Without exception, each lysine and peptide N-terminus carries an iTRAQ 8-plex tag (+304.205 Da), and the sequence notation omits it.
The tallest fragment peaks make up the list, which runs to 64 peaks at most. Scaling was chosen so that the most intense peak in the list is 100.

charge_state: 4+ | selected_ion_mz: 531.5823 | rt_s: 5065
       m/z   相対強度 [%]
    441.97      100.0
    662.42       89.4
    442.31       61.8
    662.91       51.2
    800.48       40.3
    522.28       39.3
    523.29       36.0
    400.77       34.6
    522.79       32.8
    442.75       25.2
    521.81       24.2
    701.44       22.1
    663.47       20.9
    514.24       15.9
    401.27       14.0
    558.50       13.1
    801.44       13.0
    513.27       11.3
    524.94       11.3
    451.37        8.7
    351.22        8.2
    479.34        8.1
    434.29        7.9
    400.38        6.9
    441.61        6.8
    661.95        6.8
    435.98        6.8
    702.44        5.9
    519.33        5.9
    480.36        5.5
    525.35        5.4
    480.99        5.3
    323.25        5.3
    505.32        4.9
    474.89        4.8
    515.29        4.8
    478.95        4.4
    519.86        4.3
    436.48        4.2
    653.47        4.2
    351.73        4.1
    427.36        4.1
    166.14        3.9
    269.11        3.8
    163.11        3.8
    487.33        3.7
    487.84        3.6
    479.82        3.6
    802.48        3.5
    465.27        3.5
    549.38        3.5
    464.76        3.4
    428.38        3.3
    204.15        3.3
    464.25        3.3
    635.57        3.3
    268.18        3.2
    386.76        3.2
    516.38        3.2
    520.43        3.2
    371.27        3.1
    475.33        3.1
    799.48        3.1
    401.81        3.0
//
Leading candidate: EVPAVPETLKK
Reliability: 0.98
PTMs: only the fixed ones
Molecular formula: C76[13C]21H167N22[15N]3O26
Calculated monoisotopic mass: 2122.3130 Da
Mass error: -6.1 ppm
Explained intensity: 39%
Observed mass: 2122.300 Da
Residues the ladder does not order: E1-A4, P6-E7, T8-K10
Ion assignments:
441.97: y6^3
662.42: y6^2
800.48: b5
400.77: b5^2
701.44: b4
514.24: b7^2
801.44: b5 iso1
451.37: y1
351.22: b4^2
702.44: b4 iso1

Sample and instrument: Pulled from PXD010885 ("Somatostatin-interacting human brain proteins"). Species of origin: Homo sapiens. Recorded for this sample: material: brain frontal lobe extract; clinical group: non-dementia postmortem; extract: streptavidin affinity capture eluate with biotinylated somatostatin peptide baits; mixed baits: SST28, SST14, SST14Δ7–10 control. Protease for the digest: trypsin. Acquisition details: instrument Orbitrap Fusion ETD, fragmentation CID. Low-resolution MS/MS; allow 0.5 m/z on fragment masses.